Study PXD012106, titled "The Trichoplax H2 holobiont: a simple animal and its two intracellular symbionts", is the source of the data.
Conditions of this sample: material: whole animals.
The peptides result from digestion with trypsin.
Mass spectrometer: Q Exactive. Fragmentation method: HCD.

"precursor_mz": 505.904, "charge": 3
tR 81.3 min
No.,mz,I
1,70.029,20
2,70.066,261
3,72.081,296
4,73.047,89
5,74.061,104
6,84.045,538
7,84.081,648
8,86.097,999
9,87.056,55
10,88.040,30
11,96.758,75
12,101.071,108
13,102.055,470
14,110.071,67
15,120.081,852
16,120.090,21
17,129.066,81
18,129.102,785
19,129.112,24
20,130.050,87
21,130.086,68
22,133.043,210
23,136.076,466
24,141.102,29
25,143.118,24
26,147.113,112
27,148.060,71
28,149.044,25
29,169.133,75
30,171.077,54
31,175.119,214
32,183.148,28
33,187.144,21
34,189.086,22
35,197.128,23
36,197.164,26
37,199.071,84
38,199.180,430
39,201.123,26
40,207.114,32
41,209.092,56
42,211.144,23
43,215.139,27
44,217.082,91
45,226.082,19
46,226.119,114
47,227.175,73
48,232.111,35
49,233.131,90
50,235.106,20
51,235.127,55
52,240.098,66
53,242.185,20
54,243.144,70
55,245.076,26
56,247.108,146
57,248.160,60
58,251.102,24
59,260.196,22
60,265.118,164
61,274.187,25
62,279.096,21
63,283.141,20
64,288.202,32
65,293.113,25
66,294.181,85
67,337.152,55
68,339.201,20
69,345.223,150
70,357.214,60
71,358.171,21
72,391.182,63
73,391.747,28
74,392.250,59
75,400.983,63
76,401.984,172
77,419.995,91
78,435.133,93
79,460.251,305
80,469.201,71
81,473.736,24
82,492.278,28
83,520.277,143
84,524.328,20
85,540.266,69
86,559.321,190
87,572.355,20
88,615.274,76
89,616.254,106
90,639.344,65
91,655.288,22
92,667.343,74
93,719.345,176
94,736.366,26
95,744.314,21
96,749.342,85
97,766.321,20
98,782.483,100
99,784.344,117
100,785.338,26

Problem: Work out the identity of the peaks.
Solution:
imm(E-H2O)	84.05
imm(K-NH3)	84.08
imm(L/I)	86.10
imm(N)	87.06
imm(D)	88.04
imm(Q)	101.07
imm(E)	102.06
imm(F)	120.08
y1-H2O	130.05
imm(Y)	136.08
y1	148.06
b2	242.19
y2-H2O	245.08
b3-H2O	339.20
b3	357.21
int NKD	358.17
y3	391.18
a4	492.28
b4	520.28
y5-H2O	615.27
y5-NH3	616.25
b5	667.34
b6-H2O	736.37
y6-H2O	744.31

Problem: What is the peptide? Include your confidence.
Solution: KLDYFSEQNKDE (very strong, 99%)

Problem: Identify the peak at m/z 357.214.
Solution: Peak m/z 357.214 -> b3: the first 3 residues (KLD), charge 1+.

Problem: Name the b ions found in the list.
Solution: b2, b3, b4 and b5.